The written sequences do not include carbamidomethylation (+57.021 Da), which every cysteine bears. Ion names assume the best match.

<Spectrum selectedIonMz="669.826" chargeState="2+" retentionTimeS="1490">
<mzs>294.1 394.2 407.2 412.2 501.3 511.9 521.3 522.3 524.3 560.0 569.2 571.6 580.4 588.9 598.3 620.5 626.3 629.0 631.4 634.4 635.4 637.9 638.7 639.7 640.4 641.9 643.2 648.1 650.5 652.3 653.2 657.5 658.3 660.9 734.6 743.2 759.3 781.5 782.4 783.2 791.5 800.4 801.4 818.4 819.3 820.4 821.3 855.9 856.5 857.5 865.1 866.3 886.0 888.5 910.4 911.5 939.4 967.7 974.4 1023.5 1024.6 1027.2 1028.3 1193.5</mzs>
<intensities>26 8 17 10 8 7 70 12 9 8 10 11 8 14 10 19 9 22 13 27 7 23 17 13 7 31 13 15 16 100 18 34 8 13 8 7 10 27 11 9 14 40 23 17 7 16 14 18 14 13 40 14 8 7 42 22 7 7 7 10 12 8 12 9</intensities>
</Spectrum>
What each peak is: 294.1 [y2] | 407.2 [y3] | 412.2 [b5-NH3] | 521.3 [y4] | 522.3 [y4 isotope] | 634.4 [y5] | 635.4 [y5 isotope] | 660.9 [prec-H2O++] | 781.5 [y6] | 782.4 [y6 isotope] | 800.4 [b8-H2O] | 818.4 [b8] | 819.3 [b8 isotope] | 910.4 [y7] | 911.5 [y7 isotope] | 1023.5 [y8]
Best candidate: GSGNLEM(ox)INIM(ox)K
Confidence: high, 99%
Calculated monoisotopic mass: 1337.6319 Da; Matched intensity: 33%; Bonds covered: 7 of 11; From protein: CCT-beta (Tb11.42.0003, Q386W9); Species: Trypanosoma brucei

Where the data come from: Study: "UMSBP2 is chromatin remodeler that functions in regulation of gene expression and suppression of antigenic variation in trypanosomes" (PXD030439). The biological source of the sample is Trypanosoma brucei. Experimental condition: material: cell lysate; treatment: affinity pull-down with TbUMSBP2 bait; extract: high-salt eluate, SDS-PAGE gel band, tryptic digest. Digest: trypsin. Mass spectrometer LTQ Orbitrap, fragmentation CID. MS2 resolution: low (0.5 m/z tolerance).